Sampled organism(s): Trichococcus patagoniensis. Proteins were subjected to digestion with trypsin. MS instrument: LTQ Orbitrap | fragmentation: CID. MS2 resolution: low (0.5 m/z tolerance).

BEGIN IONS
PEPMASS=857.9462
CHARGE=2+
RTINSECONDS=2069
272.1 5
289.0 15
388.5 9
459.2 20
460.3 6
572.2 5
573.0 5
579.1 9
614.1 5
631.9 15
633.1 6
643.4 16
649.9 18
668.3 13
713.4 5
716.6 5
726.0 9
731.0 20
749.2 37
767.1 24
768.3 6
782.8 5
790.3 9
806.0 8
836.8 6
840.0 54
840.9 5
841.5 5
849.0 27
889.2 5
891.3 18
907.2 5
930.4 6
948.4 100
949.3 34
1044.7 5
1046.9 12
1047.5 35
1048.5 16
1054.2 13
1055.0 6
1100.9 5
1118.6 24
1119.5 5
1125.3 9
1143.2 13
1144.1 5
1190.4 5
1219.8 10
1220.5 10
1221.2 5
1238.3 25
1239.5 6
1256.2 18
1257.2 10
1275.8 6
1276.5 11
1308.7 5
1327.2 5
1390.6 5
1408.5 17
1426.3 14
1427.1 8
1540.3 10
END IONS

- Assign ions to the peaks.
  y2-NH3 272.1; y2 289.0; y4 459.2; y4 13C 460.3; y5 572.2; b6-H2O 579.1; y6 643.4; b7 668.3; y15++ 726.0; b8-H2O 749.2; b8 767.1; b8 13C 768.3; y7 790.3; precursor-H2O++ 849.0; y8 891.3; b10-H2O 907.2; y9-H2O 930.4; y9 948.4; y9 13C 949.3; y10 1047.5; y10 13C 1048.5; b11-H2O 1054.2; y11 1118.6; y11 13C 1119.5; b12-H2O 1125.3; b12 1143.2; b12 13C 1144.1; y13 1276.5; b15-H2O 1408.5

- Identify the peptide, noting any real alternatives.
  1) YTSSGTAVGTFALAVNR [99%]

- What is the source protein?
  Single-stranded DNA-binding protein (C8U37_11359, A0A2T5IIM9), residues 19 to 35.

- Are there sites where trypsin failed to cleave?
  No, none.

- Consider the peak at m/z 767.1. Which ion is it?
  For m/z 767.1, the assignment is b8: the first 8 residues (YTSSGTAV), charge 1+.

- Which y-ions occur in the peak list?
  y2, y4, y5, y6, y7, y8, y9, y10, y11, y13 and y15.